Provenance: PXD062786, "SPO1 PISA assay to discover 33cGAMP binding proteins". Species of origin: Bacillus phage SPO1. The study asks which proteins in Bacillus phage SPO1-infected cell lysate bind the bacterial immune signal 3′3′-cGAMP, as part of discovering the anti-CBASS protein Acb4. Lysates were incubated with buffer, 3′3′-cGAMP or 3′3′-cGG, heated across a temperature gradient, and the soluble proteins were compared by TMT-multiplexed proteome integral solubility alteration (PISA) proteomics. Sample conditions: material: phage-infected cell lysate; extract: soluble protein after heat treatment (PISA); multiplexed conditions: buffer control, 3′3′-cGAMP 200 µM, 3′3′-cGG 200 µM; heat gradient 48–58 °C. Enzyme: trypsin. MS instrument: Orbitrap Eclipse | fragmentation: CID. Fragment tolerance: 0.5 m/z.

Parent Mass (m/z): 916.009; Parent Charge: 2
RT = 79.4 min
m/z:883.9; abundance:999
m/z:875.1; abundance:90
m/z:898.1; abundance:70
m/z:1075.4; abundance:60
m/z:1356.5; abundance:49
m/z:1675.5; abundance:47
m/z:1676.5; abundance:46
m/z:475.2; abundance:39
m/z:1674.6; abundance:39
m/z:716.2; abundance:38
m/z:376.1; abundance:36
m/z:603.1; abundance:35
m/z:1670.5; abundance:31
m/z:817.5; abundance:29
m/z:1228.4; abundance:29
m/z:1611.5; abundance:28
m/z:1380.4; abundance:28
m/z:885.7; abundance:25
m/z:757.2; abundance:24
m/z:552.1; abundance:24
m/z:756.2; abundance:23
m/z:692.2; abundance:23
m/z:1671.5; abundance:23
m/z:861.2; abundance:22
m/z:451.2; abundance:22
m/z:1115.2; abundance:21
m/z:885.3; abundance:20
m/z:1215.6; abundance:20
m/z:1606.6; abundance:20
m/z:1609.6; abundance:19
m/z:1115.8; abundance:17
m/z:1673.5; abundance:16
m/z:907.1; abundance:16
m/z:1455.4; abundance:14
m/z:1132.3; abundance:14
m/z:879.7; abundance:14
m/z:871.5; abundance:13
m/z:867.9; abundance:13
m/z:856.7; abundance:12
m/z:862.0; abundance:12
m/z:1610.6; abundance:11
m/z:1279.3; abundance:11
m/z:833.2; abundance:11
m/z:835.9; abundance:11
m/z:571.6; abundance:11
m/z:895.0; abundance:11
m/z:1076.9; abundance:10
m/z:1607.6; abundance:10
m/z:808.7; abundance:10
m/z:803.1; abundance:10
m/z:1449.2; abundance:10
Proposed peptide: (tmtpro)-AVQLTEEGM(ox)TK(tmtpro)
Confidence in the match: very strong, 99%
Mods: a TMTpro tag on the N-terminus, oxidation on M9 and a TMTpro tag on K11
Chemical formula: C66[13C]14H137N15[15N]4O26S
Calculated monoisotopic mass: 1830.0054 Da
Share of listed intensity explained: 19%
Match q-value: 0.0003
Marked peaks:
- 376.1: b1
- 451.2: y1
- 475.2: b2
- 552.1: y2
- 603.1: b3
- 716.2: b4
- 756.2: y4
- 817.5: b5
- 885.3: y5
- 1075.4: b7
- 1228.4: y8
- 1356.5: y9
- 1380.4: b10